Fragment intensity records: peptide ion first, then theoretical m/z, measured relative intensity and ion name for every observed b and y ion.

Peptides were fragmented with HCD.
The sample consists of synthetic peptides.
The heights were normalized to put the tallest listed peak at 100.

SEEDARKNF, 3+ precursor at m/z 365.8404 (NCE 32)
> 318.185/100 y5++
> 166.086/98 y1
> 750.389/98 y6
> 217.082/92 b2
> 635.362/80 y5
> 440.220/34 y7++
> 375.698/29 y6++
> 564.325/19 y4
> 879.432/16 y7

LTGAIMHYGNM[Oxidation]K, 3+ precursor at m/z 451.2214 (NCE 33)
> 765.335/100 y6
> 628.276/96 y5
> 896.375/79 y7
> 569.263/72 y10++
> 465.213/64 y4
> 383.171/61 y6++
> 215.139/52 b2
> 619.786/49 y11++
> 147.113/42 y1
> 448.691/41 y7++
> 343.198/32 b4
> 505.233/24 y8++
> 294.148/23 y2
> 540.752/20 y9++
> 1009.459/17 y8
> 408.191/16 y3

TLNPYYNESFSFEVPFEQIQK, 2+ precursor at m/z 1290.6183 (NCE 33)
> 889.478/100 y7
> 988.546/16 y8
> 1351.689/14 y11
> 516.314/11 y4
> 1585.790/9 y13
> 645.357/8 y5
> 329.182/8 b3
> 1498.758/7 y12
> 1264.657/7 y10
> 388.255/7 y3
> 1117.589/6 y9
> 275.171/6 y2
> 1828.875/4 y15
> 1714.832/4 y14
> 1126.531/4 y18++
> 792.425/3 y6
> 426.235/2 b4
> 752.361/2 b6
> 147.113/2 y1
> 1991.938/1 y16
> 589.298/1 b5
> 1183.552/1 y19++

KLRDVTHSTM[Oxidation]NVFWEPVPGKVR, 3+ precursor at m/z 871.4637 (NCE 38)
> 752.478/100 y7
> 556.357/41 y5
> 175.119/40 y1
> 1067.600/29 y9
> 650.327/28 b11++
> 1214.668/25 y10
> 881.520/19 y8
> 699.862/19 b12++
> 469.264/16 b8++
> 850.489/13 b7
> 425.748/12 b7++
> 593.306/10 b10++
> 513.314/7 b4
> 274.187/6 y2
> 519.788/6 b9++